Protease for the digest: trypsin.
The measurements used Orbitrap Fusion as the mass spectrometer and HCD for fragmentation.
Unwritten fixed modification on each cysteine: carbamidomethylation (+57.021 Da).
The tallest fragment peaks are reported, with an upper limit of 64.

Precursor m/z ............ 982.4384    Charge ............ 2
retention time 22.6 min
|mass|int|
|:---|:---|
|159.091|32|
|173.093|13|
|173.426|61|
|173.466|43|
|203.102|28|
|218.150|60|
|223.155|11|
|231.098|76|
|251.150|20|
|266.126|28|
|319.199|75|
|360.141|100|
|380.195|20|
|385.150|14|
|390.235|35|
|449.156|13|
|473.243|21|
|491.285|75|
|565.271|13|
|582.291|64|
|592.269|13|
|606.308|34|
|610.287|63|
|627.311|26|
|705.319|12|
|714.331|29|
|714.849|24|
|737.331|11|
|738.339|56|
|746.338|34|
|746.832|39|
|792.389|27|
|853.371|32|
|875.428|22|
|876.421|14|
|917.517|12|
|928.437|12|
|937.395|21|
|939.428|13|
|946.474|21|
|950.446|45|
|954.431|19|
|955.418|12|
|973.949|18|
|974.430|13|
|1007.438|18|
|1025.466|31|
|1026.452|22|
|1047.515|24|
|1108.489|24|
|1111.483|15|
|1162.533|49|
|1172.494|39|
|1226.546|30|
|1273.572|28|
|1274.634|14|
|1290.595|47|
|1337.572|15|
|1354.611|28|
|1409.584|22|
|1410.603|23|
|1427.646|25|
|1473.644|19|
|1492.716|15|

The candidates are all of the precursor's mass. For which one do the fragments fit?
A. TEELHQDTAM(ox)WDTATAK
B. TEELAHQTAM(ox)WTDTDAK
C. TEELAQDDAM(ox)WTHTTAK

Choose A, TEELHQDTAM(ox)WDTATAK. Matched b and y ion counts: 18 for A, 4 for B and 5 for C.

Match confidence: 0.99
Fragment matches:
159.091 → imm W
173.093 → internal TA
203.102 → a2
218.150 → y2
223.155 → internal LH-CO
231.098 → b2
251.150 → internal LH
266.126 → internal HQ
319.199 → y3
360.141 → b3
380.195 → internal ELH
390.235 → y4
491.285 → y5
582.291 → a5
592.269 → b5-H2O
606.308 → y6
610.287 → b5
714.331 → y13-CH4SO²⁺
737.331 → y13-H2O²⁺
738.339 → b6
746.338 → y13²⁺
792.389 → y7
853.371 → b7
875.428 → y8-CH4SO
937.395 → b8-NH3
939.428 → y8
950.446 → precursor-CH4SO²⁺
954.431 → b8
1007.438 → b9-H2O
1025.466 → b9
1047.515 → y10-CH4SO
1108.489 → b10-CH4SO
1172.494 → b10
1226.546 → y11
1290.595 → y12-CH4SO
1337.572 → y12-NH3
1354.611 → y12
1473.644 → y13-H2O